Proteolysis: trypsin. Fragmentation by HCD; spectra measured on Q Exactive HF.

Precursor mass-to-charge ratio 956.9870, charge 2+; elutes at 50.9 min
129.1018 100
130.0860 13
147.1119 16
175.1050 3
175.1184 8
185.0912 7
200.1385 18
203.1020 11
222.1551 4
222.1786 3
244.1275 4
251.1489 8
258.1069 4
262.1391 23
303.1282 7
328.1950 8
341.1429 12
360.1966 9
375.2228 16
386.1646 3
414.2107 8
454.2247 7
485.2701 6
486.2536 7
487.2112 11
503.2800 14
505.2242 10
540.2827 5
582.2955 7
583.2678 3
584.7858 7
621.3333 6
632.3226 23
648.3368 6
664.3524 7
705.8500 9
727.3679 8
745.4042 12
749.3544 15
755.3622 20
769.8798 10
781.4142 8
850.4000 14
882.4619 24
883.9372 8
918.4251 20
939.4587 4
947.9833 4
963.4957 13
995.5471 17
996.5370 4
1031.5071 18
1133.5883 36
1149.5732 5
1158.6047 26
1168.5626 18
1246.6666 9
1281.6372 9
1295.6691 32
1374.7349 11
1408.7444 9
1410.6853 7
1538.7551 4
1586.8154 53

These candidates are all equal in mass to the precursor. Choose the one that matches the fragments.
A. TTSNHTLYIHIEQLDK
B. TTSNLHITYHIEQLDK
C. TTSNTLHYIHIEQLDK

C, sequence TTSNTLHYIHIEQLDK. b and y ion matches: 21 for A, 17 for B and 25 for C.

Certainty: 99%
Annotation:
mz,ion
129.1018,y1-H2O+
1295.6691,y10+
1158.6047,y9+
882.4619,y7+
632.3226,y5+
262.1391,y2+
755.3622,b7+
918.4251,b8+
1168.5626,b10+
1031.5071,b9+
995.5471,y8+
375.2228,y3+
147.1119,y1+
503.2800,y4+
130.0860,y1-NH3+
745.4042,y6+
487.2112,b5-H2O+
203.1020,b2+
505.2242,b5+
769.8798,b13++
705.8500,b12++
1281.6372,b11+
1408.7444,y11+
251.1489,int LH
883.9372,b15++
727.3679,a7+
414.2107,int LHY
185.0912,b2-H2O+
584.7858,b10++
1410.6853,b12+
486.2536,y4-NH3+
303.1282,int TSN
648.3368,y10++
485.2701,y4-H2O+
947.9833,parent-H2O++
258.1069,int EQ
244.1275,y2-H2O+
1538.7551,b13+
386.1646,b4-H2O+
175.1050,a2+
Likely also present: AGAKPDQIGIITPYEGQR/2 at m/z 957.50, with y1+ 175.1184, b4+ 328.1950, y3+ 360.1966, y6+ 749.3544, b8+ 781.4142, y7+ 850.4000, y10+ 1133.5883, y11+ 1246.6666, y12+ 1374.7349, y14+ 1586.8154